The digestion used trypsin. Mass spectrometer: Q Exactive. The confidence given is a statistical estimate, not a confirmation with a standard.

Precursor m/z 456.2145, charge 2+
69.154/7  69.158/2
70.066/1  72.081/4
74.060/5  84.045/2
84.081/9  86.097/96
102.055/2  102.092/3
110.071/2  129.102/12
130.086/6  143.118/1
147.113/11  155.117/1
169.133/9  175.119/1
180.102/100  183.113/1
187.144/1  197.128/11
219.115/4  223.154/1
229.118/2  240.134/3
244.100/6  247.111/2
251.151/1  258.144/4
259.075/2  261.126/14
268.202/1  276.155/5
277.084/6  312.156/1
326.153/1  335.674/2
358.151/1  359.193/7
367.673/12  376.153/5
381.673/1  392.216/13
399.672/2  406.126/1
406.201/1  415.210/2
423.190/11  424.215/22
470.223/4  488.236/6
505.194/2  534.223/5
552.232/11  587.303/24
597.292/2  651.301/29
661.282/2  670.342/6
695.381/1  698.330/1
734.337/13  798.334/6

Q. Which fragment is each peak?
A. y1 147.11; y2 276.16; y3 423.19; y4 552.23; y5 651.30; y5^2+ 326.15; y6 798.33; y6^2+ 399.67; b2 261.13; y1-H2O 129.10; y1-NH3 130.09; y2-H2O 258.14; y3-CH4SO 359.19; y4-CH4SO 488.24; y4-H2O 534.22; y5-CH4SO 587.30; y6-CH4SO 734.34; y6-CH4SO^2+ 367.67; b2-CH4SO 197.13; p-CH4SO^2+ 424.22; internal-M[Oxidation]VE 376.15; internal-EM[Oxidation]E 406.13; internal-VEM[Oxidation]E 505.19; imm. V 72.08; imm. E-H2O 84.05; imm. K-NH3 84.08; imm. L/I 86.10; imm. E 102.06

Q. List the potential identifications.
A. LM[Oxidation]VEM[Oxidation]EK
Est. probability: 99%

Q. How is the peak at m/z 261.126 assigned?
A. m/z: 261.126 | Ion: b2 | Description: the first 2 residues (LM), charge 1+

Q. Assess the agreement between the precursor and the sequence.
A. Calculated m/z: 456.2143; error: +0.5 ppm.

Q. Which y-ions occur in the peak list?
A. y1, y2, y3, y4, y5 and y6.